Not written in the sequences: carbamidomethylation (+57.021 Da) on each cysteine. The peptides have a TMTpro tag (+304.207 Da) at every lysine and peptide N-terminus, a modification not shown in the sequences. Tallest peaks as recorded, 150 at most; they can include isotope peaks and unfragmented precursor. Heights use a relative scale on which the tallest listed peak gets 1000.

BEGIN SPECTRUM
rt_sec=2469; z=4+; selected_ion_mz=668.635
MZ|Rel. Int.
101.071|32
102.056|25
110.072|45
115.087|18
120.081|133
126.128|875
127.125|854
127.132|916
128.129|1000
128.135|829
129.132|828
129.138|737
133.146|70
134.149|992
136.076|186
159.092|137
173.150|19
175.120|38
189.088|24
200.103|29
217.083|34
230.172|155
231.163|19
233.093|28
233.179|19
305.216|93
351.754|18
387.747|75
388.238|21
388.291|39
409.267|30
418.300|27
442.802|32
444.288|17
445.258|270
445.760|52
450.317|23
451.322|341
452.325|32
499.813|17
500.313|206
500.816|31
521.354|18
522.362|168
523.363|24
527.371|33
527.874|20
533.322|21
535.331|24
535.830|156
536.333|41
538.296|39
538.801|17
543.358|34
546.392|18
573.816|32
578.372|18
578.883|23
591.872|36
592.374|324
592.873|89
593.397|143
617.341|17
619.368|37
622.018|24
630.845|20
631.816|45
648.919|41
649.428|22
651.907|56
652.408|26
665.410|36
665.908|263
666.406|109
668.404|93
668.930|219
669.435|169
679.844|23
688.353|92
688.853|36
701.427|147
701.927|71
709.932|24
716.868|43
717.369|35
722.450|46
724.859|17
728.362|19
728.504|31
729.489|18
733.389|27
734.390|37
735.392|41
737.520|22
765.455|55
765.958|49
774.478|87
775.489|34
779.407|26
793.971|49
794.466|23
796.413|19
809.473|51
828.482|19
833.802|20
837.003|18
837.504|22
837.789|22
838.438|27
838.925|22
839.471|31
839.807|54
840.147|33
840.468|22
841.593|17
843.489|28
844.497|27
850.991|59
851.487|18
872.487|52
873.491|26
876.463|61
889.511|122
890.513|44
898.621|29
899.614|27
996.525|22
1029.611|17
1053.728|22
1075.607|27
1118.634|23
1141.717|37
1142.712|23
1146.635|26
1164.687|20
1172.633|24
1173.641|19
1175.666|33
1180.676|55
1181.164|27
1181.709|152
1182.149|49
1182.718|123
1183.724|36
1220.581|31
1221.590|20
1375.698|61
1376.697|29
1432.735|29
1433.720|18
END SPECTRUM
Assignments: y1 (451.322); y4 (1053.728); y4 2+ (527.371); y6 2+ (648.919); b1 2+ (231.163); b4 (774.478); b4 2+ (387.747); b5 (889.511); b5 2+ (445.258); b6 (1075.607); b6 2+ (538.296); b7 (1146.635); b7 2+ (573.816); b8 2+ (630.845); b9 (1375.698); b9 2+ (688.353); b10 (1432.735); b10 2+ (716.868); b2-NH3 (543.358); b5-NH3 (872.487); b9-NH3 2+ (679.844); a7 (1118.634); Imm-W (159.092); tag ion (305.216); reporter (126.128); reporter (127.125); reporter (127.132); reporter (128.129); reporter (128.135); reporter (129.132); reporter (129.138); reporter (133.146); reporter (134.149); b5 2+ iso1 (445.760); y1 iso1 (452.325); y4 2+ iso1 (527.874); b6 2+ iso1 (538.801); b9 2+ iso1 (688.853); b10 2+ iso1 (717.369); b5-NH3 iso1 (873.491); b5 iso1 (890.513); b9 iso1 (1376.697)
Peptide: RVVDDWANDGWGLKK (99%)
Theoretical neutral mass: 2670.5064 Da
Bond coverage: 10 of 14
Observed mass: 2670.511 Da
Residues the ladder does not order: V2-D4, G12-K14

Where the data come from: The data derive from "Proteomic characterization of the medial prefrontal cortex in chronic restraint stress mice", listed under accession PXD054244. Source organism: Mus musculus. Experimental condition: material: medial prefrontal cortex. The digest was prepared with trypsin. Tandem mass spectra were obtained on Orbitrap Fusion Lumos.